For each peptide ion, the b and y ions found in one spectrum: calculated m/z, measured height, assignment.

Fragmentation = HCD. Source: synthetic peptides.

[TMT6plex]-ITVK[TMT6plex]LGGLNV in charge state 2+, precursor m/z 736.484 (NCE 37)
677.945;100(b9^2+)  343.254;77(b1)  564.381;70(b7^2+)  620.923;64(b8^2+)  507.360;40(b5^2+)
535.871;36(b6^2+)  1129.714;36(y9)  444.302;31(b2)  543.370;24(b3)  929.598;23(y7)
1028.667;12(y8)  232.129;9(y2)  900.628;8(b4)  1127.755;4(b7)  572.340;3(y6)
1070.734;2(b6)  459.256;1(y5)

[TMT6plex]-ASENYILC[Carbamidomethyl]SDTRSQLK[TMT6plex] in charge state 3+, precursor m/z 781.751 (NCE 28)
481.303;100(y6^2+)  376.276;8(y1)  1382.646;8(b10)  301.207;7(b1)  794.388;6(b5)
704.450;5(y4)  907.472;5(b6)  489.360;4(y2)  631.325;4(b4)  718.890;4(y10^2+)
517.282;3(b3)  775.432;3(y11^2+)  820.401;3(b12^2+)  1022.023;3(y15^2+)  617.418;2(y3)
662.348;2(y9^2+)  913.985;2(y13^2+)  1020.556;2(b7)  388.239;1(b2)  430.779;1(y5^2+)
582.333;1(y8^2+)  856.964;1(y12^2+)  927.946;1(b14^2+)  961.599;1(y6)  984.488;1(b15^2+)
1180.587;1(b8)

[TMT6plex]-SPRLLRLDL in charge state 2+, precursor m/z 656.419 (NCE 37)
590.872;100(b8^2+)  476.816;16(b6^2+)  570.356;11(b3)  317.202;10(b1)  533.358;7(b7^2+)
498.322;6(y8^2+)  247.129;2(y2)  629.398;2(y5)  742.482;2(y6)  132.102;1(y1)
516.314;1(y4)  995.636;1(y8)

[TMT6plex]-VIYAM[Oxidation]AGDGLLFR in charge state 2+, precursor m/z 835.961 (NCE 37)
605.386;100(b3)  329.239;69(b1)  442.323;39(b2)  175.119;24(y1)  676.423;21(b4)
848.462;12(y8)  777.425;6(y7)  322.187;4(y2)  435.271;3(y3)  823.459;3(b5)
1066.544;3(b8)  1123.566;3(b9)  548.355;2(y4)  720.404;2(y6)  1229.598;2(y11)
1236.650;2(b10)  1342.682;2(y12)  894.496;1(b6)

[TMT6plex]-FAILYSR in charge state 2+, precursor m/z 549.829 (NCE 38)
561.360;100(b3)  674.444;79(b4)  175.119;75(y1)  448.276;56(b2)  377.239;33(b1)
722.420;26(y6)  837.507;16(b5)  538.298;14(y4)  262.151;11(y2)  651.382;11(y5)
924.539;11(b6)  425.214;8(y3)

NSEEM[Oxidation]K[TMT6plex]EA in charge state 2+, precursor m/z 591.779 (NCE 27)
852.433;100(y5)  202.082;85(b2)  576.355;69(y3)  723.391;67(y4)  482.734;48(b6^2+)
547.255;45(b7^2+)  460.167;36(b4)  491.242;36(y6^2+)  331.125;35(b3)  981.476;33(y6)